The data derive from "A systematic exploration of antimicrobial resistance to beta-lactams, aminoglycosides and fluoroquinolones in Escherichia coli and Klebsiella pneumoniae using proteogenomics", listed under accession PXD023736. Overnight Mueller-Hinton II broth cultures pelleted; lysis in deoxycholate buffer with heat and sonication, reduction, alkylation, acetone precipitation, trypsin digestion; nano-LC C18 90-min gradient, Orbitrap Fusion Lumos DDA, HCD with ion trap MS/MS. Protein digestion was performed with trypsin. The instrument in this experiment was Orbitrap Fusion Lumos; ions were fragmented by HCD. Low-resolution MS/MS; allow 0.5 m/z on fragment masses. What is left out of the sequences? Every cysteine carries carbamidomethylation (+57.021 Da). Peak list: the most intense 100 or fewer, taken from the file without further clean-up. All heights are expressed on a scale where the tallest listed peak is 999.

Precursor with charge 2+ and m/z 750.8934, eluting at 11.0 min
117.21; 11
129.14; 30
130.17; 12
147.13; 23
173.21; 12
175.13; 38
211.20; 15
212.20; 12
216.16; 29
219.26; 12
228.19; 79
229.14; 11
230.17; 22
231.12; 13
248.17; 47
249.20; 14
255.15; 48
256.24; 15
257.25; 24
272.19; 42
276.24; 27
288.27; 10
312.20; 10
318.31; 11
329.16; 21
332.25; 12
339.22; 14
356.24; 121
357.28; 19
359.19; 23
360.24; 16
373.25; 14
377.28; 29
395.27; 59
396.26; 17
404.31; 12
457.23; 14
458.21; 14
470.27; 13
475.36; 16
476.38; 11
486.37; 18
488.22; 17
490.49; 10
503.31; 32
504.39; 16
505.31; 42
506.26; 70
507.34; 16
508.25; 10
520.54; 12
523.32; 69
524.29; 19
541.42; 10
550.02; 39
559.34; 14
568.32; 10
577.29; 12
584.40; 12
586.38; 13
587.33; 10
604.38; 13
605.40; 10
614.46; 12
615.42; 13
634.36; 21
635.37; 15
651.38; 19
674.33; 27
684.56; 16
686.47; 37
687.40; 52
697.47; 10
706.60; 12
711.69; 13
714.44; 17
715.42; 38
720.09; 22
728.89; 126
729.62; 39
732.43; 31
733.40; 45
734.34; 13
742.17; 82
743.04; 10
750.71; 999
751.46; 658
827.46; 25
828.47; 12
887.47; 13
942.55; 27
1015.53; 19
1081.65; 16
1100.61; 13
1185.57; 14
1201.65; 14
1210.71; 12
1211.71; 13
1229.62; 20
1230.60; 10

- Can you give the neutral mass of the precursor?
  The calculation (m/z − 1.00728) × 2 returns 1499.772 Da.

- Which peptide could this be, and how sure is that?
  ATTERDVNQLTPR (confident)

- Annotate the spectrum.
  173.21 -> b2, 175.13 -> y1, 272.19 -> y2, 373.25 -> y3, 486.37 -> y4, 550.02 -> y9^2, 559.34 -> b5, 614.46 -> y5, 674.33 -> b6, 715.42 -> y12^2, 742.17 -> p-18^2, 827.46 -> y7, 828.47 -> y7 M+1, 887.47 -> b8, 942.55 -> y8, 1015.53 -> b9, 1211.71 -> b11-18, 1229.62 -> b11, 1230.60 -> b11 M+1

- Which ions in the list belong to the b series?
  b2, b5, b6, b8, b9 and b11.

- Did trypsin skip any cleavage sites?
  The enzyme failed to cut after R5, giving a count of 1.

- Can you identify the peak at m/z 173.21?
  Ion: b2. m/z: 173.21. Corresponds to the first 2 residues (AT), charge 1+.